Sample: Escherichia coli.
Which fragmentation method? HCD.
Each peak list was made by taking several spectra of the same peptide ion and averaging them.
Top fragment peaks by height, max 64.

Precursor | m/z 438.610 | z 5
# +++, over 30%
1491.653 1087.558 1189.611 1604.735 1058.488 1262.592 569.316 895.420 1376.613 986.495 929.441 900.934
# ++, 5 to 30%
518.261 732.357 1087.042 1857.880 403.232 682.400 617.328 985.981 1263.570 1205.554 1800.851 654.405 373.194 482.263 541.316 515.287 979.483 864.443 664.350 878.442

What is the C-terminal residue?
Arginine, written R.

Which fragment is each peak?
403.232 y3 +LDR; 518.261 y4 +D; 617.328 y5 +V; 732.357 y6 +D; 895.420 y7 +Y; 1058.488 y8 +Y; 1205.554 y9 +F; 1262.592 y10 +G; 1376.613 y11 +N; 1491.653 y12 +D; 1604.735 y13 +I; 1800.851 y15 +PV; 900.934 y15 2+; 1857.880 y16 +G; 929.441 y16 2+; 985.981 y17 2+ +I; 986.495 y17 2+ 13C

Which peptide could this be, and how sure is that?
M(ox)AIGPVIDNGFYYDVDLDR
Conf.: very likely

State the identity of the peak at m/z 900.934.
For m/z 900.934, the assignment is y15 2+: the last 15 residues (PVIDNGFYYDVDLDR), charge 2+.